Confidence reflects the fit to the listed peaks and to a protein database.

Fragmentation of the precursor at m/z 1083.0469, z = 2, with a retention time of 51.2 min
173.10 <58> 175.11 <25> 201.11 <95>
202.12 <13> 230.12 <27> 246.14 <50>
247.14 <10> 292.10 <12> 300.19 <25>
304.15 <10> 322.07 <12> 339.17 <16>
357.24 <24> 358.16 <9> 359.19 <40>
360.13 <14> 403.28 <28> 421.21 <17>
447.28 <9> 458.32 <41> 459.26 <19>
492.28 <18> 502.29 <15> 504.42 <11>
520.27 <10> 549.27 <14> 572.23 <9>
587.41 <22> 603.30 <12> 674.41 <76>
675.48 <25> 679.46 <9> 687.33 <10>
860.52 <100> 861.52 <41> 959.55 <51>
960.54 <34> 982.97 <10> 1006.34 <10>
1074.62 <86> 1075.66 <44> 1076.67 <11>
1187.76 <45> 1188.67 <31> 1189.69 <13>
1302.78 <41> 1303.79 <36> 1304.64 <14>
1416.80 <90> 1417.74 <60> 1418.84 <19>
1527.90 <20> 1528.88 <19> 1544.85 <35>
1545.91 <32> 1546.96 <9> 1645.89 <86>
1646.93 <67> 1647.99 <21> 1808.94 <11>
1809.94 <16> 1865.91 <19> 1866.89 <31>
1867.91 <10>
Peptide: TVVGYTQNDLDVWSEVIAR, 99%
PTMs: none | Elemental formula: C96H149N25O32 | Monoisotopic mass: 2164.0800 Da | Intensity explained: 78% | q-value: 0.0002 | Observed mass: 2164.079 Da | Residues the ladder does not order: T1-V2
Fragment annotation: y1+ +R = 175.11, y2+ +A = 246.14, y3+ +I = 359.19, y4+ +V = 458.32, y5+ +E = 587.41, y6+ +S = 674.41, y7+ +W = 860.52, y8+ +V = 959.55, y9+ +D = 1074.62, y10+ +L = 1187.76, y11+ +D = 1302.78, y12+ +N = 1416.80, y13+ +Q = 1544.85, y14+ +T = 1645.89, y15+ +Y = 1808.94, y16+ +G = 1865.91, y17++ +V = 982.97, b2+ +TV = 201.11, b3+ +V = 300.19, b4+ +G = 357.24, b5+ +Y = 520.27, b4-H2O+ = 339.17, b5-H2O+ = 502.29, b6-H2O+ = 603.30, a2+ = 173.10, a5+ = 492.28, y3+ iso1 = 360.13, y6+ iso1 = 675.48, y7+ iso1 = 861.52, y8+ iso1 = 960.54, y9+ iso1 = 1075.66, y10+ iso1 = 1188.67, y11+ iso1 = 1303.79, y12+ iso1 = 1417.74, y13+ iso1 = 1545.91, y14+ iso1 = 1646.93

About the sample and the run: Experimental condition: organism: Ruminiclostridium cellulolyticum + Desulfovibrio vulgaris + Methanospirillum hungatei + Methanosaeta concilii; strain: H10 + Hildenborough + JF-1 + GP6; material: cells (quad-culture cell pellet); medium: modified VM medium with 10 g/L cellulose. The proteins had been digested by trypsin. Which instrument and fragmentation? LTQ Orbitrap Elite and HCD. Fragments were measured at unit resolution, so match them within 0.5 m/z.